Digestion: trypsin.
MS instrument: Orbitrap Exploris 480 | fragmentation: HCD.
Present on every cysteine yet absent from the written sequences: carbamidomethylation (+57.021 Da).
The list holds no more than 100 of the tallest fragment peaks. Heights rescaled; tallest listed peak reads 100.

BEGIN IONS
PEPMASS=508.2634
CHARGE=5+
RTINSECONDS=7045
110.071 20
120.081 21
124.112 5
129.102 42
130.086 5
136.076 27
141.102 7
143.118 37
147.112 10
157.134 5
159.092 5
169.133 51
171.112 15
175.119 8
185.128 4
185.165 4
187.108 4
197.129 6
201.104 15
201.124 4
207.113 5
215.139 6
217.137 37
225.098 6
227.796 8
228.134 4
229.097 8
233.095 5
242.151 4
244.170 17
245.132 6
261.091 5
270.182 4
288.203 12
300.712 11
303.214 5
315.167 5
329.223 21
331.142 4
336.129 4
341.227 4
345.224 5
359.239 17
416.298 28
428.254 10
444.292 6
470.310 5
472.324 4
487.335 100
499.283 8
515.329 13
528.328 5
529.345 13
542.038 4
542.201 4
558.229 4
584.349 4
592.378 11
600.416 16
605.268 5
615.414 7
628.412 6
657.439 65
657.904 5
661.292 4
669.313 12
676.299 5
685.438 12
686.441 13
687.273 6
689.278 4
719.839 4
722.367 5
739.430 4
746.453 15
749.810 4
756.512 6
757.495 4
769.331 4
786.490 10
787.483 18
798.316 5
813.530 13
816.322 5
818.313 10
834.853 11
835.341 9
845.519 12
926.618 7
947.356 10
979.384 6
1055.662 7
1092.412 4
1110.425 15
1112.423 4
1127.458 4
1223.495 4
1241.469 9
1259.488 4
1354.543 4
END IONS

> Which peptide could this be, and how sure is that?
LMESHGFEEYMKELGVGLALRK
Reliability: near certain

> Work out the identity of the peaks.
110.071 (imm. H), 120.081 (imm. F), 129.102 (y1-H2O), 130.086 (y1-NH3), 136.076 (imm. Y), 143.118 (LG-CO internal), 147.112 (y1), 157.134 (LA-CO internal), 171.112 (LG internal), 185.128 (LA internal), 217.137 (a2), 225.098 (SH internal), 233.095 (ME-CO internal), 242.151 (GLA internal), 244.170 (y4^2), 245.132 (b2), 261.091 (ME internal), 270.182 (LGV internal), 300.712 (y5^2), 303.214 (y2), 329.223 (y6^2), 341.227 (ALR internal), 416.298 (y3), 470.310 (y4-NH3), 487.335 (y4), 528.328 (y10^2), 592.378 (y11^2), 600.416 (y5), 657.439 (y6), 657.904 (y12^2), 739.430 (y13^2), 756.512 (y7), 813.530 (y8), 926.618 (y9), 1055.662 (y10), 1223.495 (b10), 1354.543 (b11)

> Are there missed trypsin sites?
2, C-terminal to K12 and R21.

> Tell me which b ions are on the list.
b2, b10 and b11.